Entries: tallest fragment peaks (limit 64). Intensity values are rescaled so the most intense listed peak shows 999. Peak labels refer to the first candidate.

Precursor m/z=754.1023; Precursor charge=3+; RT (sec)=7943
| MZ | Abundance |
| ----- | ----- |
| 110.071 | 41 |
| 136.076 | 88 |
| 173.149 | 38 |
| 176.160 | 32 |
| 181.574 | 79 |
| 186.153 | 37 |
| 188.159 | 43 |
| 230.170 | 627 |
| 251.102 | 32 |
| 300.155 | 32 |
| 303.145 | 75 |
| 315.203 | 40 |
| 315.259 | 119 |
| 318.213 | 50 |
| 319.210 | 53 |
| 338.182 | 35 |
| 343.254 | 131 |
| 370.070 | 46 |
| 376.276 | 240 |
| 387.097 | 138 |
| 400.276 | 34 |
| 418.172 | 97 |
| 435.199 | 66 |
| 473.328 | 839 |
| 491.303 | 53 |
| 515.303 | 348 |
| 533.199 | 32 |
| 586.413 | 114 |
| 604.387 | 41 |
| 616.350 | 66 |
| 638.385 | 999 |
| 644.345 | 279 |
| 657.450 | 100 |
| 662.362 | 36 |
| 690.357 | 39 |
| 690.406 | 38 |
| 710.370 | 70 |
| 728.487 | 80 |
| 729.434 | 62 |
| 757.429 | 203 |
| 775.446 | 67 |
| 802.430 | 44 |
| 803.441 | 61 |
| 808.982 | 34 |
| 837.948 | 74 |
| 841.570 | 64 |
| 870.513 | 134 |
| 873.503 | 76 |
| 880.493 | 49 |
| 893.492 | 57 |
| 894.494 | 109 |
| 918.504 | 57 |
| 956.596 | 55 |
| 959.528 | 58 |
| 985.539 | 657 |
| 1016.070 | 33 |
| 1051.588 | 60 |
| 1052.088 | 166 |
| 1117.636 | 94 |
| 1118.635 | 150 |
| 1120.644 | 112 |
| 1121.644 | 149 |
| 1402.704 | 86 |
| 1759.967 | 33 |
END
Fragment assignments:
y1: 376.276
y2: 473.328
y3: 586.413
y4: 657.450
y5: 728.487
y6: 841.570
y7: 956.596
y9++: 638.385
y12++: 808.982
y13++: 873.503
y15++: 959.528
b1: 343.254
b2: 400.276
b3: 515.303
b4: 644.345
b5: 757.429
b6: 870.513
b7: 985.539
b10++: 710.370
b12++: 802.430
b13++: 837.948
b14++: 894.494
b10-NH3: 1402.704
a1: 315.259
a4: 616.350
a5: 729.434
DLA internal: 300.155
DYR internal: 435.199
immonium Y: 136.076
cleaved tag: 230.170
Candidate peptides:
1. (+229.16)-LGDEILDYRDLAALPK(+229.16) [very strong]
Mods: a TMT 6/10/11-plex tag on the N-terminus and a TMT 6/10/11-plex tag on K16
Precursor error: -1.3 ppm
Cleavages seen: 14 of 15
Protein match: Actin-binding LIM protein 2 (Ablim2, Q8BL65)
Location: 303-318

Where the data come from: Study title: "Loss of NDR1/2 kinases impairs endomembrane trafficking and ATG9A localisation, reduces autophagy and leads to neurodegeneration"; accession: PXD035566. Species sampled: Mus musculus. Sample conditions: strain: C57BL/6J background; material: hippocampus; time: postnatal day 20; extract: total proteome (phospho-enrichment flow-through), high-pH reversed-phase fraction; tmt mix: 5 control and 5 Ndr1/2 double knockout hippocampi; fraction: high-pH fraction 4. Protein digestion was performed with trypsin. Data were collected with HCD fragmentation on Orbitrap Eclipse.